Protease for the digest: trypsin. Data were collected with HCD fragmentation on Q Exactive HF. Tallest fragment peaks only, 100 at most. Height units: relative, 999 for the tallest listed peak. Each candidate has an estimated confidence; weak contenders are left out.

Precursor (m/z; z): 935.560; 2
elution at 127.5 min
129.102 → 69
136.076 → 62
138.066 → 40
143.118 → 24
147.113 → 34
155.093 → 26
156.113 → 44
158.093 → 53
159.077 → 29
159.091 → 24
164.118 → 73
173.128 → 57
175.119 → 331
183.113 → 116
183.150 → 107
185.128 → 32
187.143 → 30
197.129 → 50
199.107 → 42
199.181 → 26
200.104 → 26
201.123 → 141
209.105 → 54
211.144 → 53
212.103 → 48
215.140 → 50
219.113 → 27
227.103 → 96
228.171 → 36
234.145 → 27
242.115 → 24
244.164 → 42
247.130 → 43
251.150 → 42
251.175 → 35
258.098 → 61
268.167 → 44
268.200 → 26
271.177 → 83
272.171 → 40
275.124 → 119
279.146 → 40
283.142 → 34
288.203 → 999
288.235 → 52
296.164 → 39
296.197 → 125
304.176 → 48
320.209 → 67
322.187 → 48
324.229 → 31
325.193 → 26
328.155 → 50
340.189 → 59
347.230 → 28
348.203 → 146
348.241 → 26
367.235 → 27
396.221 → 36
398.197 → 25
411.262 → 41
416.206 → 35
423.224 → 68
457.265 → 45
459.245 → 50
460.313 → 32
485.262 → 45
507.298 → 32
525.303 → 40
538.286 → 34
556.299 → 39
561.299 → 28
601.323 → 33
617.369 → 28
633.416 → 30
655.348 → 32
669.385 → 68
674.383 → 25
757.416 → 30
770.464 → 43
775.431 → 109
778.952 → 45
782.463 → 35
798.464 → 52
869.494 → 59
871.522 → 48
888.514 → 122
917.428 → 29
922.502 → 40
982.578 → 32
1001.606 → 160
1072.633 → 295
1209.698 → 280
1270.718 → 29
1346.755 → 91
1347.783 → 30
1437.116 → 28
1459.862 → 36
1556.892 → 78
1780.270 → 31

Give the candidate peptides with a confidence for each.
  VTLPLHHALIGTTLDIR | secure

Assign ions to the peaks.
y(2) (288.20), y(1) (175.12), y(10) (1072.63), y(11) (1209.70), y(9) (1001.61), internal PLH (348.20), b(2) (201.12), b(3)-H2O (296.20), y(8) (888.51), internal HH (275.12), b(2)-H2O (183.11), y(7) (775.43), internal LP-CO (183.15), y(12) (1346.76), y(2)-NH3 (271.18), y(14) (1556.89), internal PLHHAL (669.39), b(8) (869.49), a(2) (173.13), internal HA (209.11), internal LP (211.14), y(1)-NH3 (158.09), b(7) (798.46), internal TL-H2O (197.13), internal TL (215.14), internal LHHA (459.25), internal HAL (322.19), internal PLHH (485.26), y(14)++ (778.95), a(7) (770.46), internal HH-CO (247.13), internal LH (251.15), b(4) (411.26), internal PLHHA (556.30), internal AL (185.13), b(9) (982.58), internal LPL (324.23), y(7)-H2O (757.42), internal TL-CO (187.14), internal GT (159.08), y(5) (617.37)

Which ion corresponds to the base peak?
Assignment for m/z 288.203: y(2), i.e. the last 2 residues (IR), charge 1+.

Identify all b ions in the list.
b2, b4, b7, b8 and b9.